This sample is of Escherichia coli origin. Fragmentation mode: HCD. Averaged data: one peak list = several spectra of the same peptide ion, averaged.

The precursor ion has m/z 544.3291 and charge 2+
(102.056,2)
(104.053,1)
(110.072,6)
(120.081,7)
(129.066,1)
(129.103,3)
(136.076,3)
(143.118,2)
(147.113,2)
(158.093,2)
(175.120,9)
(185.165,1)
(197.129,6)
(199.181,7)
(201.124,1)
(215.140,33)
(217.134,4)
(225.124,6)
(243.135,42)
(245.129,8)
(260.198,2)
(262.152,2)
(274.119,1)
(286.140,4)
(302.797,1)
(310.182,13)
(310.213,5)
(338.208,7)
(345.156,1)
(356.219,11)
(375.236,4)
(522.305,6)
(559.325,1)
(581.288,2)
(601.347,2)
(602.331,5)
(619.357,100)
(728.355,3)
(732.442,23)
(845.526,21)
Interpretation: ELIIPFLSR 0.99
Modified residues: none; Calculated monoisotopic mass: 1086.6437 Da; Bonds covered: 7 of 8
Marked peaks:
102.056 → a1
120.081 → F immonium
158.093 → y1-NH3
175.120 → y1
201.124 → internal LS
215.140 → a2
217.134 → internal PF-CO
225.124 → b2-H2O
243.135 → b2
245.129 → internal PF
262.152 → y2
310.182 → y5^2
338.208 → b3-H2O
356.219 → b3
375.236 → y3
522.305 → y4
601.347 → y5-H2O
602.331 → y5-NH3
619.357 → y5
732.442 → y6
845.526 → y7